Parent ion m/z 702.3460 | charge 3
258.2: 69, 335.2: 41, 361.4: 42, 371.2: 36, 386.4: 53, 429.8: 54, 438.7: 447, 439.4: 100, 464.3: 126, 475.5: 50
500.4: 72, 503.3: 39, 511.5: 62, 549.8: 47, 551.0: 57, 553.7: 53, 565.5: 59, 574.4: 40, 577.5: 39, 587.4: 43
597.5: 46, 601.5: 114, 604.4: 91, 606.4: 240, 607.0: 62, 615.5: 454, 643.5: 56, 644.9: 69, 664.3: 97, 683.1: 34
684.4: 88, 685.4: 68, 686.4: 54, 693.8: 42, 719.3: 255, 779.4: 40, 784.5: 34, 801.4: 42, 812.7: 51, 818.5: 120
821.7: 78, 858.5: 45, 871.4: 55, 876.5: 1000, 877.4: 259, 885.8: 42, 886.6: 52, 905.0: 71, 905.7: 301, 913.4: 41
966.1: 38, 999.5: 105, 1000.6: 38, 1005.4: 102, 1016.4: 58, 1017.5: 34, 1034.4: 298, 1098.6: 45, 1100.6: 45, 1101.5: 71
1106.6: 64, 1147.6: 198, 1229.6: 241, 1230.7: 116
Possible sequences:
1. KPEGVFLDITEPDSIEC[+57.0215]R, probability 0.99
Mods: carbamidomethylation on C17; Molecular formula: C91H145N23O32S; Calculated monoisotopic mass: 2104.0147 Da; Mass error: +0.7 ppm; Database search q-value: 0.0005; From protein: NAD-dependent malic enzyme, mitochondrial (MAE1, P36013); Protein positions: 204-221; Protein's organism: Saccharomyces cerevisiae; Neutral mass: 2104.016 Da; Order taken from the database: K1-I9, S14-I15
Fragment annotation: 335.2 -> y2 | 438.7 -> y7^2 | 464.3 -> y3 | 500.4 -> b9^2 | 551.0 -> b10^2 | 553.7 -> y9^2 | 601.5 -> y10-18^2 | 606.4 -> b11-18^2 | 615.5 -> b11^2 | 664.3 -> y5 | 779.4 -> y6 | 876.5 -> y7 | 877.4 -> y7 M+1 | 966.1 -> b17^2 | 999.5 -> b9 | 1000.6 -> b9 M+1 | 1005.4 -> y8 | 1100.6 -> b10 | 1106.6 -> y9 | 1229.6 -> b11 | 1230.7 -> b11 M+1

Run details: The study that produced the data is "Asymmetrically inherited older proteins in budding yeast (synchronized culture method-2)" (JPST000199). Species: Saccharomyces cerevisiae. Conditions of this sample: run type: fraction series; material: mother cells; time: one synchronized cell cycle from virgin G1 cells; fraction: 3. Peptides were generated by digestion with trypsin. The mass spectrometer was LTQ Orbitrap. Expect fragment mass errors of up to 0.5 m/z.